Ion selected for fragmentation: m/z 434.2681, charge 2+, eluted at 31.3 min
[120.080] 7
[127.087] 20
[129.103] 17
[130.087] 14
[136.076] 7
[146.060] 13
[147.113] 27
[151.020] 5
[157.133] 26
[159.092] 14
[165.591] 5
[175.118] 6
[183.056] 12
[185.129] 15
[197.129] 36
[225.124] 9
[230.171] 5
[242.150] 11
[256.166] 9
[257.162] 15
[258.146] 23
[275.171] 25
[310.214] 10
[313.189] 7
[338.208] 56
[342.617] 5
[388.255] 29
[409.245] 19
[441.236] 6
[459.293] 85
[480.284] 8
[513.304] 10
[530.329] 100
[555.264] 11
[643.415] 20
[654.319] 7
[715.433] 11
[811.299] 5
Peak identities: {"y1 +K": 147.11, "y2 +Q": 275.17, "y3 +L": 388.26, "y4 +A": 459.29, "y5 +A": 530.33, "y6 +L": 643.42, "b2 +(-18.01)-EL": 225.12, "b3 +L": 338.21, "b4 +A": 409.25, "b5 +A": 480.28, "y1-H2O": 129.10, "y1-NH3": 130.09, "y2-H2O": 257.16, "y2-NH3": 258.15, "y5-NH3": 513.30, "a2": 197.13, "a3": 310.21, "LA-CO internal": 157.13, "LA internal": 185.13, "LQ internal": 242.15, "LAA internal": 256.17, "ALQ internal": 313.19}
Call: (-18.01)-ELLAALQK (prob. 75%) / another sequence or form (prob. 25%)

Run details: Organism(s): Homo sapiens. Sample conditions: material: cell lysate affinity pull-down. Cleavage enzyme: trypsin. Tandem mass spectra were obtained on Q Exactive Plus by means of HCD fragmentation.